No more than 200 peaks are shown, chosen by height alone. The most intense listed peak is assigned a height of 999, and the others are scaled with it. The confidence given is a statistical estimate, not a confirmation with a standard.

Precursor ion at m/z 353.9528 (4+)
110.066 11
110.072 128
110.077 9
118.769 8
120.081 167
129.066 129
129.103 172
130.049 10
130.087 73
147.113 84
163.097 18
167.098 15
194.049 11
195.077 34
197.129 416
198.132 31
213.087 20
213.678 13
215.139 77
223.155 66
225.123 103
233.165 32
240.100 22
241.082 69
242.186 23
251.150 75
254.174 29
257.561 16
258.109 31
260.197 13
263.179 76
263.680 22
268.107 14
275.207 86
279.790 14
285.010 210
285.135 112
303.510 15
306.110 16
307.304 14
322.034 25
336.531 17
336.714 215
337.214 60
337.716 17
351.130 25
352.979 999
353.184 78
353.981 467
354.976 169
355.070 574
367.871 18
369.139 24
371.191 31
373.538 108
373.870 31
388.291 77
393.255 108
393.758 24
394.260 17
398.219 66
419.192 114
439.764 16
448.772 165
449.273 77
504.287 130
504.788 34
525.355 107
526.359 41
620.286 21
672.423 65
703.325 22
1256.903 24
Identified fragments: 147.113 y1 +K; 275.207 y2 +K; 388.291 y3 +I; 525.355 y4 +H; 263.179 y4++; 672.423 y5 +F; 336.714 y5++; 393.255 y6++ +L; 371.191 b3 +EIQ; 129.103 y1-H2O; 130.087 y1-NH3; 448.772 y7-NH3++; 225.123 b2-H2O; 215.139 a2; 223.155 int(HI-CO); 240.100 int(QE-H2O); 242.186 int(IK); 251.150 int(HI); 258.109 int(QE); 285.135 int(FH); 398.219 int(LFH); 110.072 imm. H; 120.081 imm. F; 263.680 y4++ 13C; 337.214 y5++ 13C; 337.716 y5++ 13C2; 393.758 y6++ 13C; 394.260 y6++ 13C2; 449.273 y7-NH3++ 13C; 526.359 y4 13C
Candidate peptides:
  EIQEQLFHIKK (98%)
Molecular formula: C65H105N17O18
Bonds covered: 7 of 10
Source protein: Protein associated with UVRAG as autophagy enhancer (RUBCNL, Q9H714)
Taxon: Homo sapiens
Observed mass: 1411.782 Da
Order not shown by the fragments: E1-Q3, E4-Q5

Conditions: The sample derives from Homo sapiens. Cleaved with trypsin. Fragmented using HCD.